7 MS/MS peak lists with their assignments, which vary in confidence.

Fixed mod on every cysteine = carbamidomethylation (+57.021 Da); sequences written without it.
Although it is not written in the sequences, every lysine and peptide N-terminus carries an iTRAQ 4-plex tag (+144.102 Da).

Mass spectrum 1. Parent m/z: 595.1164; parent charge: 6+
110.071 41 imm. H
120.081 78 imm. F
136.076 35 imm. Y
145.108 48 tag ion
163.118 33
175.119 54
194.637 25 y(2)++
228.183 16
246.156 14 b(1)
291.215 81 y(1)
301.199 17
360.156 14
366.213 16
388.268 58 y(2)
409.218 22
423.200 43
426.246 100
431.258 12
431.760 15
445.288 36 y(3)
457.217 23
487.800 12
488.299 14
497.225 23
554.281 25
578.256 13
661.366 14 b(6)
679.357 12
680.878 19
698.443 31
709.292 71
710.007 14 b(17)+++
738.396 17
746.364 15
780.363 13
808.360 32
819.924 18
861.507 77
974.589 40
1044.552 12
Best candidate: TLTSGGHAEHEGKPYCNHPCYSAMFGPK (confidence 60%); else other (confidence 40%)

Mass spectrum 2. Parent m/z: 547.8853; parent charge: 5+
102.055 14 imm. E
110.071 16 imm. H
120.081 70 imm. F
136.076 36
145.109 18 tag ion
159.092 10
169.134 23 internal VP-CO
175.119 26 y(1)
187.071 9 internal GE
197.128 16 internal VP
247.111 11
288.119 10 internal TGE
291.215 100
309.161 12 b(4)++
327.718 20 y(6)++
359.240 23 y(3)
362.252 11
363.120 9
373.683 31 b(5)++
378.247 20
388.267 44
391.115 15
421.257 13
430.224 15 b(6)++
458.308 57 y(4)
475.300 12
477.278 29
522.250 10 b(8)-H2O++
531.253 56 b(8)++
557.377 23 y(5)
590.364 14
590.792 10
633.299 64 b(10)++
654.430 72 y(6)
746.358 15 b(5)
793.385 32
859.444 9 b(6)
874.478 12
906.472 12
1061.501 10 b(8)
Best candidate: TFSHELSDFGLESTTGEVPVVAIR (confidence 90%)
Chemical formula: C119[13C]3H191N30[15N]O40
Mass error: -1.3 ppm
Bonds covered: 10 of 23
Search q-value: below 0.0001
Taxon: Mus musculus
Order not shown by the fragments: T1-H4, S7-D8, F9-G10, L11-V18, A22-I23

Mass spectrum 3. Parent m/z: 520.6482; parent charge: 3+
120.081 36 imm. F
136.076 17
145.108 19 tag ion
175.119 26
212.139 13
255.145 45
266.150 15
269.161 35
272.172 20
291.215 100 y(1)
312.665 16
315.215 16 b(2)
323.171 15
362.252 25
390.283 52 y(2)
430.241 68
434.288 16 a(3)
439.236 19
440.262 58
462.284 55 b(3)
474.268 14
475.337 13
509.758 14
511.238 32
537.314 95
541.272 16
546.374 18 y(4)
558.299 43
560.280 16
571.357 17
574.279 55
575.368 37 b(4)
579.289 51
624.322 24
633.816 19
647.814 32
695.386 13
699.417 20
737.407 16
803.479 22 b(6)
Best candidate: GLFIIDPNGVVK (confidence 99%)
Chemical formula: C68[13C]6H122N16[15N]2O18
Mass error: -6.3 ppm
Bonds covered: 7 of 11
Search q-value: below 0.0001
Order not shown by the fragments: G1-L2, I5-D6, P7-N8, G9-V10

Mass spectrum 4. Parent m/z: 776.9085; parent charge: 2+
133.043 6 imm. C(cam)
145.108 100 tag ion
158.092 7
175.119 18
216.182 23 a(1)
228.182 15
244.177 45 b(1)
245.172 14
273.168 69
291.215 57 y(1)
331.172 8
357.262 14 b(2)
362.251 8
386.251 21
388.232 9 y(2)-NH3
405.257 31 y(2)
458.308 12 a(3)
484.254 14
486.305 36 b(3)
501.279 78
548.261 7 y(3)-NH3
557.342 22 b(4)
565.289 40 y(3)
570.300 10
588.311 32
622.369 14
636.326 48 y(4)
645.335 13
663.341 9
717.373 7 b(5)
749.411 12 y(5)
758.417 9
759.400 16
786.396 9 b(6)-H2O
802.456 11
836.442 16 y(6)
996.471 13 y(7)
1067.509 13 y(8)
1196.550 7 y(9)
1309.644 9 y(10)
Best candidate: VLEACSIACNK (confidence 99%)
Chemical formula: C59[13C]6H113N17[15N]2O20S2
Mass error: +2.0 ppm
Bonds covered: 10 of 10
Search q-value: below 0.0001
Taxon: Mus musculus
Order not shown by the fragments: none

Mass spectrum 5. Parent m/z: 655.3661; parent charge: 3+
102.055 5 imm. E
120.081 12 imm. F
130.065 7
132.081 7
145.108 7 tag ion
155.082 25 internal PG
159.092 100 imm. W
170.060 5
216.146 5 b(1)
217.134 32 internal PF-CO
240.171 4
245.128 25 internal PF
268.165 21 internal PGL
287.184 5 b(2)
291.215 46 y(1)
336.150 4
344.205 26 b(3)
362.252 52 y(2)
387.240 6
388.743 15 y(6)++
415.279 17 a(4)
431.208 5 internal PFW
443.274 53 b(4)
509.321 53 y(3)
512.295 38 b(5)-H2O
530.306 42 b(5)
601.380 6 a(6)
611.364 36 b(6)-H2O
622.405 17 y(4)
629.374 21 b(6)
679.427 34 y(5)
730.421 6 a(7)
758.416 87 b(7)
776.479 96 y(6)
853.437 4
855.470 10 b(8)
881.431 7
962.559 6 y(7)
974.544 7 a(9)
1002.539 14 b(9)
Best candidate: AAGVSVEPFWPGLFAK (confidence 99%)
Chemical formula: C90[13C]6H142N20[15N]2O22
Mass error: -2.4 ppm
Bonds covered: 15 of 15
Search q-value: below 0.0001
Taxon: Mus musculus
Order not shown by the fragments: none

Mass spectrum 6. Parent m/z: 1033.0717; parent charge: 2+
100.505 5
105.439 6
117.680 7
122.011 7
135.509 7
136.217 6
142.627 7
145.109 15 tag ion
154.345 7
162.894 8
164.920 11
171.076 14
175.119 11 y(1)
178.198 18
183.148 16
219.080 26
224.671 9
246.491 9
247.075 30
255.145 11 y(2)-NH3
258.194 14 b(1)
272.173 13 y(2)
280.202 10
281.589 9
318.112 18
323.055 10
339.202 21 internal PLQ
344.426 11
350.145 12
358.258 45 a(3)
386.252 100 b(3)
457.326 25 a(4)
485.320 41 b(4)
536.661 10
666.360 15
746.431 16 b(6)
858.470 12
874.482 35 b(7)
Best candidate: LGAVFNQVAFPLQYTPR (confidence 90%)
Chemical formula: C95[13C]3H149N24[15N]O24
Mass error: +0.5 ppm
Bonds covered: 7 of 16
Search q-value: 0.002
Taxon: Mus musculus
Order not shown by the fragments: G2-A3, F5-N6, V8-T15

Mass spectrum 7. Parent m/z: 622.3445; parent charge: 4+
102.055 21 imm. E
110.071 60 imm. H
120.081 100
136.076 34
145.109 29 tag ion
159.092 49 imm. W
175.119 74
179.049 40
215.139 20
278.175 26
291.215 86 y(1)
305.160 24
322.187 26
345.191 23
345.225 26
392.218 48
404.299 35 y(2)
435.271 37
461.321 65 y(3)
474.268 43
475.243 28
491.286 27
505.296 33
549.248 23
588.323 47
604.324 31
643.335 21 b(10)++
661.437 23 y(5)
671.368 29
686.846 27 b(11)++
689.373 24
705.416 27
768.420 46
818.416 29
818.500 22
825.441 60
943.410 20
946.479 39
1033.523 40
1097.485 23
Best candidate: M[Oxidation]LISSEDVLHSWAVPSLGLK (confidence 90%)
Chemical formula: C107[13C]6H184N26[15N]2O32S
Mass error: -0.2 ppm
Bonds covered: 6 of 19
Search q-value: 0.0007
Order not shown by the fragments: M1-H10, W12-P15, S16-L17

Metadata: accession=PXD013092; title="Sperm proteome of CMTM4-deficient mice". Species of origin: Mus musculus. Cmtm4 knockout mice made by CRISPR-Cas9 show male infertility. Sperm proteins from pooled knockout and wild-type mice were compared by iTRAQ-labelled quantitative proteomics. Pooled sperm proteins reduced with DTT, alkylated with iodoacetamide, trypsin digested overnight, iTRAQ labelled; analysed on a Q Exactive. The sample: material: sperm; itraq mix: Cmtm4 knockout and wild type. The enzyme used for digestion was trypsin. Recorded on Q Exactive.